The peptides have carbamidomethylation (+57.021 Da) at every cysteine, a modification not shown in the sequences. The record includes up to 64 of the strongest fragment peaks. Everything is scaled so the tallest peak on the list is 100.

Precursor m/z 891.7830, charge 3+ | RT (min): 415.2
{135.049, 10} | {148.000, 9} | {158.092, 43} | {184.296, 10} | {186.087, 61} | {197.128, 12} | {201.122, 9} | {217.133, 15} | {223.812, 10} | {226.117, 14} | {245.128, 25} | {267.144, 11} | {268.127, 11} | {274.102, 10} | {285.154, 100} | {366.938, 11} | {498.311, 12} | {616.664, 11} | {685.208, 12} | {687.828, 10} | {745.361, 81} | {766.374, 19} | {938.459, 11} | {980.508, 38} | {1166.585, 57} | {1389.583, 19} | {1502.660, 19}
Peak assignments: 285.154 is b3; 745.361 is y6; 186.087 is b2; 158.092 is a2; 1502.660 is y12; 1389.583 is y11; 268.127 is b3-NH3; 267.144 is y4++; 201.122 is internal IS
Likeliest peptide: NAVIFEAISLIIHYDNDPDQMVR
Assignment confidence: probable, 90%
Modified residues: none; Chemical formula: C119H185N31O37S; Mass error: +0.1 ppm; Share of listed intensity explained: 55%; Cleavages seen: 6 of 22; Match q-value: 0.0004; Stretches of unproven order: N1-A2, I4-I11, H13-D17, P18-D19, Q20-R23

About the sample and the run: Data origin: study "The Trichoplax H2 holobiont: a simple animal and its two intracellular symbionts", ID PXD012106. Source species: Trichoplax sp. H2. Proteins were cut into peptides with trypsin. These are HCD spectra acquired on Q Exactive.